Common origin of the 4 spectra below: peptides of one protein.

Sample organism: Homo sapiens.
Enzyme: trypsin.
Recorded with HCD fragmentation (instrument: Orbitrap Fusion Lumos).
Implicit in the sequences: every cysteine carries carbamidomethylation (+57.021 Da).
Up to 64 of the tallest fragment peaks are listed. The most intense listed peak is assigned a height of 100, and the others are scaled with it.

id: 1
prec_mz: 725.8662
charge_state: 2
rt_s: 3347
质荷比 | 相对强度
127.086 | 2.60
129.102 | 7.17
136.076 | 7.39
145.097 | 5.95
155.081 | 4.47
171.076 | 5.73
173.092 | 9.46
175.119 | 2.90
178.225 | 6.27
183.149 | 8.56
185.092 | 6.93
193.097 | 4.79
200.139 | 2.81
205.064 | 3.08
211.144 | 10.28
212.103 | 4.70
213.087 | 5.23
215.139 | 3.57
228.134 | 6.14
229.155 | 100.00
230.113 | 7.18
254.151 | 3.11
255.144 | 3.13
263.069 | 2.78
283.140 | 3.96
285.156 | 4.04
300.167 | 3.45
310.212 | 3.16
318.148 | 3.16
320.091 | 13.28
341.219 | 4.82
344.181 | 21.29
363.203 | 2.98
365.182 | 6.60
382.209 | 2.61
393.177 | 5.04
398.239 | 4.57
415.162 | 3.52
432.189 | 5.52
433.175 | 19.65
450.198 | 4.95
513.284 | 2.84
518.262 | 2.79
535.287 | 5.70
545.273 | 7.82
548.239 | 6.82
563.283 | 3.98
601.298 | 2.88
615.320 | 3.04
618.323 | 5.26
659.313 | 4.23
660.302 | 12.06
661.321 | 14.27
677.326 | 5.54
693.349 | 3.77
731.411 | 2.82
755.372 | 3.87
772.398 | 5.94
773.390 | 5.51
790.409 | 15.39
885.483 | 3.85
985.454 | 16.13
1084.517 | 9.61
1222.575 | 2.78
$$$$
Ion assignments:
y2 +PL	229.155
y3 +D	344.181
y5 +GM(ox)	548.239
y6 +L	661.321
b2 +TA	173.092
b3 +G	230.113
b4 +Y	393.177
b5 +G	450.198
b6 +I	563.283
b7 +N	677.326
b8 +I	790.409
b12	1222.575
y2-H2O	211.144
b2-H2O	155.081
b3-H2O	212.103
b5-H2O	432.189
b6-H2O	545.273
b7-H2O	659.313
b7-NH3	660.302
b8-H2O	772.398
b8-NH3	773.390
b9-H2O	885.483
a2	145.097
a4	365.182
a6	535.287
internal-DP-CO	185.092
internal-IN-CO	200.139
internal-GM(ox)	205.064
internal-DP	213.087
internal-IN	228.134
internal-M(ox)D	263.069
internal-GIN	285.156
internal-LGM(ox)	318.148
internal-GM(ox)D	320.091
internal-INI	341.219
internal-GINI	398.239
internal-LGM(ox)D	433.175
immonium Y	136.076
Proposed peptide: TAGYGINILGM(ox)DPL (secure, 99%)

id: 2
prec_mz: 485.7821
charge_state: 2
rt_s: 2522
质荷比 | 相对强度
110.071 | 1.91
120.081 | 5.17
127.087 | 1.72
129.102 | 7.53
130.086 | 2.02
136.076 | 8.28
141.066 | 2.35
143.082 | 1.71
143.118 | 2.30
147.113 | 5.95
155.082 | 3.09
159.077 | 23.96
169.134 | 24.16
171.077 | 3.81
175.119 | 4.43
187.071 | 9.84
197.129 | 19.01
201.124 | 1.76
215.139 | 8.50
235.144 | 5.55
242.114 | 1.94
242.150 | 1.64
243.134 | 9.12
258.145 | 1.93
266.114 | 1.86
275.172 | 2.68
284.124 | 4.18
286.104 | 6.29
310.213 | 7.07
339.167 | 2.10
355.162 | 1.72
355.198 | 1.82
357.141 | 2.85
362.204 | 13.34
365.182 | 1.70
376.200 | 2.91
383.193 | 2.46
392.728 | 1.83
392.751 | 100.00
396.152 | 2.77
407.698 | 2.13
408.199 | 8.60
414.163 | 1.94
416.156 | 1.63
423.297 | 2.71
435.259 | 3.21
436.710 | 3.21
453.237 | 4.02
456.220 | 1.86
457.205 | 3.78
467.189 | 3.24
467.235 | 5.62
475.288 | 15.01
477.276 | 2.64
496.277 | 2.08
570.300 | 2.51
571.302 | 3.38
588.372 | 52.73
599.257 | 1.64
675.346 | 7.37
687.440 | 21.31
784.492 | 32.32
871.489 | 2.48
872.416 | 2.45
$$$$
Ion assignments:
y1 +K	147.113
y2 +Q	275.172
y3 +S	362.204
y4 +I	475.288
y5 +L	588.372
y6 +V	687.440
y7 +P	784.492
y7^2	392.751
b2 +DA	187.071
b3 +P	284.124
b4 +V	383.193
b5 +L	496.277
y1-H2O	129.102
y1-NH3	130.086
y2-NH3	258.145
b3-H2O	266.114
b4-H2O	365.182
a2	159.077
a4	355.198
internal-PV-CO	169.134
internal-PV	197.129
internal-IS	201.124
internal-PVL	310.213
internal-PVLI	423.297
Proposed peptide: DAPVLISQK (secure, 99%)

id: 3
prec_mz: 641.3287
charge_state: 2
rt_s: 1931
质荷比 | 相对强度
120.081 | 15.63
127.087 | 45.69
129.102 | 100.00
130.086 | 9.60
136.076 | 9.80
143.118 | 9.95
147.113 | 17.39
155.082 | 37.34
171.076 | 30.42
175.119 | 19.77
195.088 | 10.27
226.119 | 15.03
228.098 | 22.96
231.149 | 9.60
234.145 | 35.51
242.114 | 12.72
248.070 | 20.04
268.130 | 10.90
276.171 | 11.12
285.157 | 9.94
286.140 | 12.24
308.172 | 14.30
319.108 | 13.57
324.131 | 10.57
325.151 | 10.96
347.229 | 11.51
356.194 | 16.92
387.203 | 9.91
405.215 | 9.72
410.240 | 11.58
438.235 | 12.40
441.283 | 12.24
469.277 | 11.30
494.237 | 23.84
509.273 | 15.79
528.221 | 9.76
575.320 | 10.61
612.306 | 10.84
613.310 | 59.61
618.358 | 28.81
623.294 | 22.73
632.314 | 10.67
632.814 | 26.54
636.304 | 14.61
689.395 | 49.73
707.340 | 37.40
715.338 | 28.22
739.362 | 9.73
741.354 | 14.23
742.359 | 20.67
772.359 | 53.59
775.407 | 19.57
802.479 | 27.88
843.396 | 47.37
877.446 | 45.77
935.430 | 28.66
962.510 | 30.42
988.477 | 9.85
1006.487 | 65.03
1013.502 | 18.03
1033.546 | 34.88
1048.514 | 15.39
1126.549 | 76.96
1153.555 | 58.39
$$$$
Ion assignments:
y1 +K	147.113
y2 +S	234.145
y3 +I	347.229
y5 +CE	636.304
y6 +A	707.340
y8 +GI	877.446
y9 +E	1006.487
y10 +F	1153.555
b2 +KF	276.171
b3 +E	405.215
b5 +GI	575.320
b8 +ACE	935.430
b9 +I	1048.514
y1-H2O	129.102
y1-NH3	130.086
y9-H2O	988.477
b3-H2O	387.203
parent-NH3^2	632.814
immonium F	120.081
Proposed peptide: KFEGIACEISK (secure, 99%)

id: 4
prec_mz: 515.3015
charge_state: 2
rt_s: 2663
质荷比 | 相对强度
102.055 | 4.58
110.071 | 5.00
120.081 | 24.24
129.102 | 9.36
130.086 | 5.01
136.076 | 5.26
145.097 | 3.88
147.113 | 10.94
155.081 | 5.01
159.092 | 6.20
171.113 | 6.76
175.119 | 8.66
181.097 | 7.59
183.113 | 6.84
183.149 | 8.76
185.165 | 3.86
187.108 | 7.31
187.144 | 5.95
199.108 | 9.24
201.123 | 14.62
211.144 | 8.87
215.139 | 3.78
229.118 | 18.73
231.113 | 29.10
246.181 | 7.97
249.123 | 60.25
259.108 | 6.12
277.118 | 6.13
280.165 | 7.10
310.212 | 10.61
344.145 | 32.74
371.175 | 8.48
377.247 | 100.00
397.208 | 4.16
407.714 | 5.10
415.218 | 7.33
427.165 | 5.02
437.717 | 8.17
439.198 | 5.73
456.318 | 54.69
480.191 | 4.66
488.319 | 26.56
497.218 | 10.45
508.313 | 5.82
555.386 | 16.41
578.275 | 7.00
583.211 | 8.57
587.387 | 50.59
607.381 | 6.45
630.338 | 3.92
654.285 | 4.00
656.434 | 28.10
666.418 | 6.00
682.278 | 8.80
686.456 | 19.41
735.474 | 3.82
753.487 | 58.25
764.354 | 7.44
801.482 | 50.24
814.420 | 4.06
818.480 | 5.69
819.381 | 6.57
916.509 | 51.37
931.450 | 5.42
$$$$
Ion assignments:
y1 +R	175.119
y4 +SLI	488.319
y5 +V	587.387
y6 +V	686.456
y7 +D	801.482
y8 +D	916.509
b2 +ID	229.118
b3 +D	344.145
a2	201.123
Proposed peptide: IDDVVSLIR (secure, 98%)
Looks chimeric with: EFPTVPLVK [z=2] - y1 147.113, y2 246.181, b2 277.118, y4 456.318, y5 555.386, y6 656.434, y7 753.487

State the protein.
Complement component C9 (C9, P02748).

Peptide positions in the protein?
TAGYGINILGMDPL (155-168), IDDVVSLIR (422-430), DAPVLISQK (464-472), KFEGIACEISK (533-543).

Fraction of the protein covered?
43 of 559 residues; coverage 8%.